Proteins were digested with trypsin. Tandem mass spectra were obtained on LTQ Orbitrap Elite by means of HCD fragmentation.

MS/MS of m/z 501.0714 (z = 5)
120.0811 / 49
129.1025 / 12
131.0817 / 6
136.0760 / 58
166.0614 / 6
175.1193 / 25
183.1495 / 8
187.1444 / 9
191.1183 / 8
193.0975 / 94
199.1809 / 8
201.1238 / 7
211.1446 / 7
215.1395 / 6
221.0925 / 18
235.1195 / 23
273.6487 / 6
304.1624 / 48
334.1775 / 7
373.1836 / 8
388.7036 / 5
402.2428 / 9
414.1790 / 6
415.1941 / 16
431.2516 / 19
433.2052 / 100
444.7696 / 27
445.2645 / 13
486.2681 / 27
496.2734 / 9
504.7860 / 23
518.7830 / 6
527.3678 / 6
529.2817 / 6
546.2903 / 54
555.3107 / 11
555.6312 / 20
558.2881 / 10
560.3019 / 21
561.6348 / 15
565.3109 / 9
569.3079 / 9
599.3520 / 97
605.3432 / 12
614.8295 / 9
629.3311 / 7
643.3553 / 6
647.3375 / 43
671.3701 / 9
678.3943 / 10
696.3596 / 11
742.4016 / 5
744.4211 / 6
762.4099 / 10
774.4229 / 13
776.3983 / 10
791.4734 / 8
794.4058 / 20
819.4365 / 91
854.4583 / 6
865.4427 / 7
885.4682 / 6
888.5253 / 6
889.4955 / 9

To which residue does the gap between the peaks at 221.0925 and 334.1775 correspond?
Peak-to-peak difference 113.0850; matches leucine or isoleucine (L/I), residue mass 113.0841.

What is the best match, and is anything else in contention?
GYLLTRDPHLNKDLAFTLEER
P(correct): 99%

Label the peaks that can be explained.
y1 175.1193 | y2 304.1624 | y3 433.2052 | y4 546.2903 | y4^2 273.6487 | y5 647.3375 | y6 794.4058 | y7 865.4427 | y13^3 529.2817 | y14^3 561.6348 | b2 221.0925 | b3 334.1775 | b7 819.4365 | b13^2 762.4099 | b15^2 854.4583 | y3-H2O 415.1941 | y5-H2O 629.3311 | y6-H2O^2 388.7036 | a2 193.0975 | LT-CO internal 187.1444 | LT internal 215.1395 | PH internal 235.1195 | TRD internal 373.1836 | LTRD internal 486.2681 | imm(F) 120.0811 | imm(Y) 136.0760

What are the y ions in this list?
y1, y2, y3, y4, y5, y6, y7, y13 and y14.

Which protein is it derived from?
NADP-dependent malic enzyme (Me1, P06801), residues 15 to 35.

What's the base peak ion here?
At m/z 433.2052 the ion is y3, which denotes the last 3 residues (EER), charge 1+.

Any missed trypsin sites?
2, after R6 and K12.